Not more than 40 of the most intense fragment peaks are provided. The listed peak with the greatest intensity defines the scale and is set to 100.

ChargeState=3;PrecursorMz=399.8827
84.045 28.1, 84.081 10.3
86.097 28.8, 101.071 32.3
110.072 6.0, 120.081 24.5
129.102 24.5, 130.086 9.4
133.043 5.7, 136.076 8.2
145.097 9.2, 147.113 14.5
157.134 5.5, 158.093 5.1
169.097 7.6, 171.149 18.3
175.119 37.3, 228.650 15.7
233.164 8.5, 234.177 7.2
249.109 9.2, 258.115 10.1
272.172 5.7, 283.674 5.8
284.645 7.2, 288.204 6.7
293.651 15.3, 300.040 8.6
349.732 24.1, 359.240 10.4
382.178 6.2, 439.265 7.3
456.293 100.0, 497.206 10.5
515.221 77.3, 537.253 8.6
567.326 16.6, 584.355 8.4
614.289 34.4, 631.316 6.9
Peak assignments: y1 +R 175.119 | y2 +L 288.204 | y3 +A 359.240 | y4 +P 456.293 | y4^2 228.650 | y5 +Q 584.355 | b4 515.221 | b4^2 258.115 | b5 +V 614.289 | y1-NH3 158.093 | y4-NH3 439.265 | y5-NH3 567.326 | b4-H2O 497.206 | b4-H2O^2 249.109 | int. PA 169.097 | imm(E-H2O) 84.045 | imm(L/I) 86.097 | imm(Q) 101.071
Plausible peptides:
1. ERNDVQPALR: confident, 99%
Calculated monoisotopic mass: 1196.6262 Da | Precursor error: +0.1 ppm | Intensity explained: 65% | Bond coverage: 6 of 9 | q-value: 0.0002 | Protein: Uncharacterized protein (Esi_0079_0073, D7G6P4) | Observed mass: 1196.626 Da | Stretches of unproven order: E1-D4

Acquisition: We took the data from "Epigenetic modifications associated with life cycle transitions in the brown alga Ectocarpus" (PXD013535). Sample origin: Ectocarpus siliculosus. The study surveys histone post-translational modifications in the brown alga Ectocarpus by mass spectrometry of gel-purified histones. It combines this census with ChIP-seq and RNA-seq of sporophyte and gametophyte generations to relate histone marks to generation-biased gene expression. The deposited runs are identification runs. Experimental condition: strain: Ec32; material: histones from isolated nuclei; extract: acid-extracted histones, SDS-PAGE gel band, protease digest. Cleaved with trypsin. The fragmentation method was HCD, and the measurements were made on Q Exactive HF-X.